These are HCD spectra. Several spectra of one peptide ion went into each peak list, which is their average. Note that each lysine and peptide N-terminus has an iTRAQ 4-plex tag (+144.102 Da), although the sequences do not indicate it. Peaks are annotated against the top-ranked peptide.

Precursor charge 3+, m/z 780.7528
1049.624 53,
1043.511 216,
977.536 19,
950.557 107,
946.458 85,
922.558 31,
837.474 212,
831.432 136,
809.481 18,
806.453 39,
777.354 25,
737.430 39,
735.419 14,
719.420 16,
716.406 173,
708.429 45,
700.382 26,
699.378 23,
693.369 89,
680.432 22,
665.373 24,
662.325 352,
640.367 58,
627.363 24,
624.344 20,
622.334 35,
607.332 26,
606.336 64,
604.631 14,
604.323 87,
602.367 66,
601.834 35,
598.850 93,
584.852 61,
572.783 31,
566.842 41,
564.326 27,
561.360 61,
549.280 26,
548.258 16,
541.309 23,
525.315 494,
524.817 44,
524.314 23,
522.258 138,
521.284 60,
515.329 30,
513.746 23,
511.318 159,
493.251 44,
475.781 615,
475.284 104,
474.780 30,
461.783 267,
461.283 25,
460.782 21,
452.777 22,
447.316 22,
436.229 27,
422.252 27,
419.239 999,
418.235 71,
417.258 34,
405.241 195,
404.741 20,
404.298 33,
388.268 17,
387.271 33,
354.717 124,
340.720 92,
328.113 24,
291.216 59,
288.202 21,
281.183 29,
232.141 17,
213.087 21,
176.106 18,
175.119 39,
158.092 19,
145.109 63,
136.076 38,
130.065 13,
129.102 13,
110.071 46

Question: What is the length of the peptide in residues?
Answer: It contains 18 residues.

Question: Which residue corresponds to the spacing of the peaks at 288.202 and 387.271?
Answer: The gap amounts to 99.069; the matching residue is valine (V) at residue mass 99.068.

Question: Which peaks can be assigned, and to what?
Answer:
* 175.12 = y1
* 288.20 = y2
* 387.27 = y3
* 515.33 = y4
* 602.37 = y5
* 716.41 = y6
* 831.43 = y7
* 946.46 = y8
* 1043.51 = y9
* 522.26 = y9++
* 572.78 = y10++
* 232.14 = b1
* 561.36 = b3
* 281.18 = b3++
* 708.43 = b4
* 354.72 = b4++
* 837.47 = b5
* 419.24 = b5++
* 950.56 = b6
* 475.78 = b6++
* 1049.62 = b7
* 525.32 = b7++
* 598.85 = b8++
* 158.09 = y1-NH3
* 699.38 = y6-NH3
* 513.75 = y9-NH3++
* 640.37 = b9-H2O++
* 680.43 = a4
* 809.48 = a5
* 922.56 = a6
* 213.09 = internal-PD
* 328.11 = internal-PDD
* 606.34 = internal-GKFE
* 145.11 = cleaved tag
* 388.27 = y3 isotope
* 607.33 = internal-GKFE isotope

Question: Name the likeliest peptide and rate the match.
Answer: SGKFEIVFTPDDNSQVLR 99%

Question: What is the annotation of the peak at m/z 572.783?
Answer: m/z 572.783 corresponds to y10++, i.e. the last 10 residues (TPDDNSQVLR), charge 2+.